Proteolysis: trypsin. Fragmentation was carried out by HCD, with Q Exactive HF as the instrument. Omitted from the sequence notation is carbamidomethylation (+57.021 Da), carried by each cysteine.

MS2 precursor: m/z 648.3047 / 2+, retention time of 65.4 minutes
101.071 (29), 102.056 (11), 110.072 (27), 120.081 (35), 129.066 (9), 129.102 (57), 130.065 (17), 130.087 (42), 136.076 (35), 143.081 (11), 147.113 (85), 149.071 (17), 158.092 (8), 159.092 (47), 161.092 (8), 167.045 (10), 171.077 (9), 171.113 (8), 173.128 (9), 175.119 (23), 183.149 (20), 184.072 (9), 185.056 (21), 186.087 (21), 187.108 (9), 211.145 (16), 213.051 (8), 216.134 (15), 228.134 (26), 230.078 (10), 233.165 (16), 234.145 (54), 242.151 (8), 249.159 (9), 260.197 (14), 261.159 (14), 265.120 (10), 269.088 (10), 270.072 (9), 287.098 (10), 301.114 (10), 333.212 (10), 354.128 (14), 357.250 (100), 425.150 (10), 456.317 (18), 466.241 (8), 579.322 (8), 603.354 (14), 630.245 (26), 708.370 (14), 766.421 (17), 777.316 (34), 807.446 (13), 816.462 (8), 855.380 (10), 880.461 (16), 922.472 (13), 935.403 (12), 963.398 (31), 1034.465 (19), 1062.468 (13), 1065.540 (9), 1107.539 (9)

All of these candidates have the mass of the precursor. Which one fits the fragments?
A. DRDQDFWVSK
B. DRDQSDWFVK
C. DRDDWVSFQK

A. Totals of matched b and y ions: 7 for A, 2 for B and 1 for C.

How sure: 0.99
Explained peaks: {"147.113": "y1", "129.102": "y1-H2O", "234.145": "y2", "159.092": "immonium W", "130.087": "y1-NH3", "120.081": "immonium F", "777.316": "b6", "963.398": "b7", "101.071": "immonium Q", "630.245": "b5", "1034.465": "a8", "216.134": "y2-H2O", "1062.468": "b8", "935.403": "a7", "333.212": "y3"}